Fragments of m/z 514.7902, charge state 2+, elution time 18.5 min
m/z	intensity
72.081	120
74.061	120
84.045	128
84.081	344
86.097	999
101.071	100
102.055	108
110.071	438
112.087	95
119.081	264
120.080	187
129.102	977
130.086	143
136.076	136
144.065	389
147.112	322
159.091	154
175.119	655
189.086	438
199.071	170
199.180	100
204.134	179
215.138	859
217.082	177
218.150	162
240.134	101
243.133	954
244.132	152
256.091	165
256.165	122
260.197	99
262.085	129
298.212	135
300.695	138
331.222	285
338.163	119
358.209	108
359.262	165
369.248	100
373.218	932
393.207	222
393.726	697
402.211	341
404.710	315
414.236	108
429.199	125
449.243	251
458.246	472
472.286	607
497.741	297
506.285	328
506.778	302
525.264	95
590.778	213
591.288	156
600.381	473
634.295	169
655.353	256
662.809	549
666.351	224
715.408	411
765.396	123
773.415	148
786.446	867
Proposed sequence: LEADKVPTR [99%]
Calculated monoisotopic mass: 1027.5662 Da | Backbone bonds with an ion: 7 of 8 | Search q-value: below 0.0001 | Observed mass: 1027.566 Da
Marked peaks: imm(V) 72.08, imm(T) 74.06, imm(E-18) 84.05, imm(K-17) 84.08, imm(L/I) 86.10, imm(E) 102.06, imm(R-17) 112.09, y1 175.12, a2 215.14, b2 243.13, y5^2 300.70, y6^2 358.21, y3 373.22, y7^2 393.73, internal-ADKV 414.24, b4 429.20, y8-18^2 449.24, y8^2 458.25, y4 472.29, y5 600.38, y6 715.41, y7 786.45

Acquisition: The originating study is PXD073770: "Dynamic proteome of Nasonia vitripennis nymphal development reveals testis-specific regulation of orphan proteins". Origin (species): Nasonia vitripennis. The proteins underwent trypsin digestion. Mass spectrometer used: Q Exactive HF.